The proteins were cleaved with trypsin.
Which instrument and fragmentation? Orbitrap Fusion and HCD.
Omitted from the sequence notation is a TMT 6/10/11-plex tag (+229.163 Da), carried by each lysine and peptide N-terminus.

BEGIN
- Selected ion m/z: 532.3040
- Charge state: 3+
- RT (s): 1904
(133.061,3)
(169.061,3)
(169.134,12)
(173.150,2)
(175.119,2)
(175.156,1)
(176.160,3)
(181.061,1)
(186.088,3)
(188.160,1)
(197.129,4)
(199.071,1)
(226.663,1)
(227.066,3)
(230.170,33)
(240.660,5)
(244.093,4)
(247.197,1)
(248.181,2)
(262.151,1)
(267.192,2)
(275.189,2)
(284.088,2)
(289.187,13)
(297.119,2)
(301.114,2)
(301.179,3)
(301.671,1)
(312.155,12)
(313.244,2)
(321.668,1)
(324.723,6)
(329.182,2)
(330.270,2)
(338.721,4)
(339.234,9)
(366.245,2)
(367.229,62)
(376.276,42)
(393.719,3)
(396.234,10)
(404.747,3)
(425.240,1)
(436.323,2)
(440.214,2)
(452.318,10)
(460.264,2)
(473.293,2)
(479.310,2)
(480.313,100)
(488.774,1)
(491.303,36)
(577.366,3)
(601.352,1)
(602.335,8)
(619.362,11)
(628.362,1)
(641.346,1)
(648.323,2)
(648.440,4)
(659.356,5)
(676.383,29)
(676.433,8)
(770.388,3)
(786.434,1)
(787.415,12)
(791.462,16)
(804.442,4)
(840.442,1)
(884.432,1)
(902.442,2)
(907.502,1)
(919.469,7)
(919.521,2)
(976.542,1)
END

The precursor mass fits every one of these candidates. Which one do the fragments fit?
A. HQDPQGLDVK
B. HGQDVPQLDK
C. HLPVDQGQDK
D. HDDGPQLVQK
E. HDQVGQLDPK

Option: C; peptide: HLPVDQGQDK. Matched b and y ions: 2 for A, 3 for B, 19 for C, 3 for D and 2 for E.

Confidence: very strong
Annotated peaks:
y1 +K: 376.28
y2 +D: 491.30
y3 +Q: 619.36
y4 +G: 676.38
y5 +Q: 804.44
y6 +D: 919.47
b1 +H: 367.23
b2 +L: 480.31
b2^2: 240.66
b3 +P: 577.37
b3^2: 289.19
b4 +V: 676.43
b4^2: 338.72
b5 +D: 791.46
b5^2: 396.23
b6 +Q: 919.52
b6^2: 460.26
b7 +G: 976.54
b7^2: 488.77
y2-18: 473.29
y3-18: 601.35
y3-17: 602.34
y3-18^2: 301.18
y3-17^2: 301.67
y4-17: 659.36
y5-18: 786.43
y5-17: 787.42
y5-18^2: 393.72
y6-17: 902.44
a1: 339.23
a2: 452.32
a4: 648.44
internal-PV-28: 169.13
internal-QG: 186.09
internal-PV: 197.13
internal-DQ: 244.09
internal-DQG: 301.11
internal-PVD: 312.16
internal-LPVD: 425.24
internal-PVDQ: 440.21
tag ion: 230.17